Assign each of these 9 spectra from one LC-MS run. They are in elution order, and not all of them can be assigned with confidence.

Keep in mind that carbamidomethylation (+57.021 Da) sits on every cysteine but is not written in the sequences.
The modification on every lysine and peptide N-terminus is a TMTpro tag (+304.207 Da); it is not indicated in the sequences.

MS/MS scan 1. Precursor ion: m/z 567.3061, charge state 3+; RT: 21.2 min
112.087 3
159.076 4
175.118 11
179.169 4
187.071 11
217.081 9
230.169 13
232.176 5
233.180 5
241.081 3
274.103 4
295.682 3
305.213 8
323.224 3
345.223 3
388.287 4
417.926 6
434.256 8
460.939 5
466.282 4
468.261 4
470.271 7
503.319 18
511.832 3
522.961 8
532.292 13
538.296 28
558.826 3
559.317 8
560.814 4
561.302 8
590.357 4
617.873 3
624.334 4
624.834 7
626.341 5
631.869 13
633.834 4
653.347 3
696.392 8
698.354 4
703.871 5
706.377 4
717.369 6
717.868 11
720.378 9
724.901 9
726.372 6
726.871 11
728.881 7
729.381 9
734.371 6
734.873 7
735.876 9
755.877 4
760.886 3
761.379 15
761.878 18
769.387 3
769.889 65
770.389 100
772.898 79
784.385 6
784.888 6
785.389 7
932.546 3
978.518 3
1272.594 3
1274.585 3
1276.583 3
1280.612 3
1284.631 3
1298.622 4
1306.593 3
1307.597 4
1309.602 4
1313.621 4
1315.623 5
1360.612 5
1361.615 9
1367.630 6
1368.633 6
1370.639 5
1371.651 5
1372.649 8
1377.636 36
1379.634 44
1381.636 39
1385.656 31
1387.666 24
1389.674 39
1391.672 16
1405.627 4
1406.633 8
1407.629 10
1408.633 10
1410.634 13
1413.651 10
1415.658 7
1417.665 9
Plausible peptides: unknown

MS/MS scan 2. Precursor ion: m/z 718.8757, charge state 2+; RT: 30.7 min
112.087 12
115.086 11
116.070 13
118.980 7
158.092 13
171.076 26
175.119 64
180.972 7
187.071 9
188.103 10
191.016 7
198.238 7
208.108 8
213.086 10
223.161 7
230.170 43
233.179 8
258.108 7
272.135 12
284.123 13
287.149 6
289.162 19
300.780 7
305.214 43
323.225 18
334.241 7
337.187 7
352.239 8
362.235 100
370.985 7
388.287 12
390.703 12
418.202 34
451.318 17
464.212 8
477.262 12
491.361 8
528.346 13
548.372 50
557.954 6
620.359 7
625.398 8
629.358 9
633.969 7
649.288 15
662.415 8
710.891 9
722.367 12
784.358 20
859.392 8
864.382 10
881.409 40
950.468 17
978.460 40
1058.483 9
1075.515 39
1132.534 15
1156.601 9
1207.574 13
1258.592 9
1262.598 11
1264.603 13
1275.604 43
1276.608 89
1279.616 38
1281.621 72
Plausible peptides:
1) GPPPPPGDENR 95%
Peak identities:
- R-17 immonium, 112.087
- y1-17, 158.092
- y1, 175.119
- y2-17, 272.135
- y2, 289.162
- tag ion, 305.214
- a1, 334.241
- b1, 362.235
- y3, 418.202
- PPPGD internal, 464.212
- a3, 528.346
- y7, 784.358
- y8-17, 864.382
- y8, 881.409
- y9, 978.460
- y10-17, 1058.483
- y10, 1075.515

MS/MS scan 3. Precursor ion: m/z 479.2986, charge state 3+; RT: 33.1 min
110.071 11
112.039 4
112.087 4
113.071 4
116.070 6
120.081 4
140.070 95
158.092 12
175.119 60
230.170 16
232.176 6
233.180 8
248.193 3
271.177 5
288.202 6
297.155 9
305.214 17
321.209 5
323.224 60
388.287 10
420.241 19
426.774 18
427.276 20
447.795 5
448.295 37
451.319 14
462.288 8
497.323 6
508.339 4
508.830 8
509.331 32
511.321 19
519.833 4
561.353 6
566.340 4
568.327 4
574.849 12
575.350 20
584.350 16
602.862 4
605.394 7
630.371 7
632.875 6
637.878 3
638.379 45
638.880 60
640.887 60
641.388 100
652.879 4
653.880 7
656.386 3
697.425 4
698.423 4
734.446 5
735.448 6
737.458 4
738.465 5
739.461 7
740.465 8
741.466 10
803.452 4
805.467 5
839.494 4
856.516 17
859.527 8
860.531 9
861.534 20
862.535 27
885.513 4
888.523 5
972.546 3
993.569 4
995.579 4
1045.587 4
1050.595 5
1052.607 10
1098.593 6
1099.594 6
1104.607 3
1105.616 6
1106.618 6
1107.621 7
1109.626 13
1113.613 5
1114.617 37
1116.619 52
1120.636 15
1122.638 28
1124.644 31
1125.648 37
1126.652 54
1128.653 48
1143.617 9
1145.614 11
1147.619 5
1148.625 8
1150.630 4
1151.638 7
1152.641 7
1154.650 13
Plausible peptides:
1) DKPAQIR 40%
Peak identities:
- R-17 immonium, 112.087
- y1-17, 158.092
- y1, 175.119
- y2-17, 271.177
- y2, 288.202
- tag ion, 305.214
- b1, 420.241
- b2(2+), 426.774
- b2(2+) M+1, 427.276
- y6(2+), 508.830
- b5-17(2+), 566.340
- b5(2+), 574.849
- y5, 584.350

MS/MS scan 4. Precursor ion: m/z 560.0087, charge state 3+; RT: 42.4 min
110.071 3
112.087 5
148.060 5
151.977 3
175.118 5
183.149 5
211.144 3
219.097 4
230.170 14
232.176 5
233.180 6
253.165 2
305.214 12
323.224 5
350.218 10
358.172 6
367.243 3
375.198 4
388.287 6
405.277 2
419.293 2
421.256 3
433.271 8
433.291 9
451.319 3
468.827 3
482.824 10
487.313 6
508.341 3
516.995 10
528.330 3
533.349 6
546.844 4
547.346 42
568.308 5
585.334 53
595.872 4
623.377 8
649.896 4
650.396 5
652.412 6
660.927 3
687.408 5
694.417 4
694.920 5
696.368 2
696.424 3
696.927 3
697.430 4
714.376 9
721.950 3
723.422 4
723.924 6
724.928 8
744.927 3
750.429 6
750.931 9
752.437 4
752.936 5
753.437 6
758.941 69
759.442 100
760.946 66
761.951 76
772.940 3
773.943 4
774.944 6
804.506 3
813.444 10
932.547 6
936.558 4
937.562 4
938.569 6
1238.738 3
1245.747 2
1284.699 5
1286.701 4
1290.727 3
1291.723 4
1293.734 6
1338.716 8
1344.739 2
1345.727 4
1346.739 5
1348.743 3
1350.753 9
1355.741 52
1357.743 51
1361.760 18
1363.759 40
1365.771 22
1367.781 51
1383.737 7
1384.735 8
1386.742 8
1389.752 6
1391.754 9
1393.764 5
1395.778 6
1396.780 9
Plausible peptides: unknown

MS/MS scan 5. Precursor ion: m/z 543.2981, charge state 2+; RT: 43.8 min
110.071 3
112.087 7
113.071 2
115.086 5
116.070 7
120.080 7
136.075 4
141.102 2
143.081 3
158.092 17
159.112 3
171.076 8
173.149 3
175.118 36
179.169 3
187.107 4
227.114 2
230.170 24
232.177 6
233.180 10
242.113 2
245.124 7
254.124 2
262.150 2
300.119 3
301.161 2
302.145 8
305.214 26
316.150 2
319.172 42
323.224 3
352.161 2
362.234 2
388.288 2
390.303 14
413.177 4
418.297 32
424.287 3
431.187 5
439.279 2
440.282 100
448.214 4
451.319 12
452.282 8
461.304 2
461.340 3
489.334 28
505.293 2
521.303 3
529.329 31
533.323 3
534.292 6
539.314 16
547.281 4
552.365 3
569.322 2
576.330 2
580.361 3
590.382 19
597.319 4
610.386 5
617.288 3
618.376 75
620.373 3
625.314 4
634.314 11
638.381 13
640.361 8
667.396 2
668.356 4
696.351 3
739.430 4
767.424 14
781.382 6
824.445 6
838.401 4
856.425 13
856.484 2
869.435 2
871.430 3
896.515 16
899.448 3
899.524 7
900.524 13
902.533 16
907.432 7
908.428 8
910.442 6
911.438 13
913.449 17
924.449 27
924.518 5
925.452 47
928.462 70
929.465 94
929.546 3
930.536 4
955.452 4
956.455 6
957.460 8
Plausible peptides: no reliable match

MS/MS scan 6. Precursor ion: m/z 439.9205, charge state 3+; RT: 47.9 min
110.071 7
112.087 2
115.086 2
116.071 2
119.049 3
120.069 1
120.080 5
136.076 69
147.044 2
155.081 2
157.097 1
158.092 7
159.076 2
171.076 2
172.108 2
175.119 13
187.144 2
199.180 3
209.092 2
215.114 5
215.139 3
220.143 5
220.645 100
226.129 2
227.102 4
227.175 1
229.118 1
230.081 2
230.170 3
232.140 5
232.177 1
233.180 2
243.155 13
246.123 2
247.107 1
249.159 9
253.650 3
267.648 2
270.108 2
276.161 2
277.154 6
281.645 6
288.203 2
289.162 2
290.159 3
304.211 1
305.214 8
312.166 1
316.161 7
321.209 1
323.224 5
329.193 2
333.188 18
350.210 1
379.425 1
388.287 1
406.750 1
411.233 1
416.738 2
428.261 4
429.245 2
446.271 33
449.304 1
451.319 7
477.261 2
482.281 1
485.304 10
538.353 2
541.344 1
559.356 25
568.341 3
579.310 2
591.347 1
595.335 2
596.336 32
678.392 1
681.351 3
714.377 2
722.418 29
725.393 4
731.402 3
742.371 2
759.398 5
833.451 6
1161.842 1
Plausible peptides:
1) YQYLLTGR 98%
Peak identities:
- R-17 immonium, 112.087
- Y immonium, 136.076
- y1-17, 158.092
- TG internal, 159.076
- y1, 175.119
- LT-28 internal, 187.144
- LL-28 internal, 199.180
- y2-17, 215.114
- LT internal, 215.139
- LL internal, 227.175
- y2, 232.140
- YL-28 internal, 249.159
- YL internal, 277.154
- tag ion, 305.214
- y3-17, 316.161
- y3, 333.188
- y7-18(2+), 416.738
- y4-18, 428.261
- y4-17, 429.245
- y4, 446.271
- y5-18, 541.344
- y5, 559.356
- a2, 568.341
- b2-17, 579.310
- b2, 596.336
- y6, 722.418
- a3, 731.402
- b3-17, 742.371
- b3, 759.398
- y7-17, 833.451

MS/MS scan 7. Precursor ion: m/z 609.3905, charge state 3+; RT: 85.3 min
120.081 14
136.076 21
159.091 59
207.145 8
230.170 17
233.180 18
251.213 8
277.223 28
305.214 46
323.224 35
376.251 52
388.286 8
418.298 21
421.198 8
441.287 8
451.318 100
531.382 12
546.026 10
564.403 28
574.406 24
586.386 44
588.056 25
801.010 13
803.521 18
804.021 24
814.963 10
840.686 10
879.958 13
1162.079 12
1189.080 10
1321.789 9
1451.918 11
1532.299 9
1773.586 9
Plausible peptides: unidentified

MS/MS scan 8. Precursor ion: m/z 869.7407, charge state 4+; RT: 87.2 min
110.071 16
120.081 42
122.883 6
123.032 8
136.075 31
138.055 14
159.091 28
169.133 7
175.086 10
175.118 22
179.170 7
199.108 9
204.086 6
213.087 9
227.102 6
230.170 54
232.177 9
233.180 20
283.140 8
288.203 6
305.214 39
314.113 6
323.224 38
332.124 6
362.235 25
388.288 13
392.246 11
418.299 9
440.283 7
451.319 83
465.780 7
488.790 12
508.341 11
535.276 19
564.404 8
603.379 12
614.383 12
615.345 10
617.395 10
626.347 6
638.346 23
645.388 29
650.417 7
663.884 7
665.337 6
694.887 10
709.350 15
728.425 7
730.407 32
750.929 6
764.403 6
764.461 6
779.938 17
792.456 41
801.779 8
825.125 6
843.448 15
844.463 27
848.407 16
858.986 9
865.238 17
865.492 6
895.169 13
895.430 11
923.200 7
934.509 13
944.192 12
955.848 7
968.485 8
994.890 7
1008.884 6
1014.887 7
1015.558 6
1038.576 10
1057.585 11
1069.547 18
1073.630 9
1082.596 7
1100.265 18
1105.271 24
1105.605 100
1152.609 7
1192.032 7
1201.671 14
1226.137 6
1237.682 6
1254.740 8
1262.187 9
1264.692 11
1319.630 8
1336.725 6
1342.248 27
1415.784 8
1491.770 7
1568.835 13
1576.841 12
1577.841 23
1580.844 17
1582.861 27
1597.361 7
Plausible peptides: none found

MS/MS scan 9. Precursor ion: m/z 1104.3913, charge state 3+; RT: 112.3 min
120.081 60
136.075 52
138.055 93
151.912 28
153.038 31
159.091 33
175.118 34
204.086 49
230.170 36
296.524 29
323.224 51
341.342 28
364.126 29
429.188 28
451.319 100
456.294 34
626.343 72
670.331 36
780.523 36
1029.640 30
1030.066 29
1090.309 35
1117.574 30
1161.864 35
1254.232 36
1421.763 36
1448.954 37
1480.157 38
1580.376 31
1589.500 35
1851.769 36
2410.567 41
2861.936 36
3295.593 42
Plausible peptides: unassigned

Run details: Sample from Homo sapiens. Peptides were generated by digestion with trypsin. The instrument was Orbitrap Exploris 480, and the fragmentation method was HCD.